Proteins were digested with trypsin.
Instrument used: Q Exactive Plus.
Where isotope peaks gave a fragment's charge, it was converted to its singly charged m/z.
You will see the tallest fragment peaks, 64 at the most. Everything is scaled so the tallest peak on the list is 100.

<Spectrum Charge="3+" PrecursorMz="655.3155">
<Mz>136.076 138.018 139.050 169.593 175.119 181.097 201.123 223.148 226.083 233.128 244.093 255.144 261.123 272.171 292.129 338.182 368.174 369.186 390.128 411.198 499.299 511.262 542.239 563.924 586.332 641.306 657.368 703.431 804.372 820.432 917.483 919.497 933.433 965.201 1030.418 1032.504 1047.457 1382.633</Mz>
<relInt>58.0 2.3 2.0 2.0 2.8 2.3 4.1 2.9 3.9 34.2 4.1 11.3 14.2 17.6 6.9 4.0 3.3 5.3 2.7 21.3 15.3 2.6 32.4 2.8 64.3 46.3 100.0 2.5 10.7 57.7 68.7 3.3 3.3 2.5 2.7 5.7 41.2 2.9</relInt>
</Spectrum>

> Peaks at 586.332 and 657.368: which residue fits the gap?
It works out to 71.036, which fits alanine (A) (residue mass 71.037).

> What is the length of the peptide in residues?
Residues: 17.

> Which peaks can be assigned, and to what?
y1 +R at 175.12, y2 +P at 272.17, y4 +LN at 499.30, y5 +S at 586.33, y6 +A at 657.37, y7 +Y at 820.43, y8 +P at 917.48, y9 +D at 1032.50, b4 at 411.20, b5 +M at 542.24, b6 +V at 641.31, b7 +Y at 804.37, b9 +QD at 1047.46, y2-NH3 at 255.14, y3-NH3 at 369.19, SL internal at 201.12, PY-CO internal at 233.13, QD internal at 244.09, PY internal at 261.12, YQ internal at 292.13, VHM internal at 368.17, Y immonium at 136.08

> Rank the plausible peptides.
SSVHMVYQDPYASLNPR (prob. 0.99)

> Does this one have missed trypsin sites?
Zero missed sites.